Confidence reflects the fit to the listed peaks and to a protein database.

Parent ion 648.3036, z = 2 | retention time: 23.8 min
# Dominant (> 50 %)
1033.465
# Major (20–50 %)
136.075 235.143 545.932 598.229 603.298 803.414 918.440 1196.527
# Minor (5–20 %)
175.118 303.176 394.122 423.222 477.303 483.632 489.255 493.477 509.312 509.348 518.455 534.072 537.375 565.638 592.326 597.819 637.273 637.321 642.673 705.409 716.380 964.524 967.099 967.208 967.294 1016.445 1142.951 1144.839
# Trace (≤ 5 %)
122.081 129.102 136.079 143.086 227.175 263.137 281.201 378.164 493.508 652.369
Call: VYDDSINWQR
Probability: 99%
Modifications: none
Mass error: -1.2 ppm
Matched intensity: 57%
Bonds covered: 9 of 9
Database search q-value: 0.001
Source protein: Uncharacterized protein (SS50377_16727, V6LJ27)
Protein positions: 162-171
Order not fixed by the main ion series: none
Labelled peaks:
- Y immonium, 136.075
- y1, 175.118
- a2, 235.143
- b2, 263.137
- y2, 303.176
- b3, 378.164
- internal YDD, 394.122
- y3, 489.255
- y4, 603.298
- y5, 716.380
- y6, 803.414
- y7, 918.440
- y8-17, 1016.445
- y8, 1033.465
- y9, 1196.527

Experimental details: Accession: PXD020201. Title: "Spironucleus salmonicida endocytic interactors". The sample was sourced from Spironucleus salmonicida. Sample details: extract: native anti-HA co-immunoprecipitation eluate. Proteins were cut into peptides with trypsin. The instrument was Orbitrap Fusion Lumos.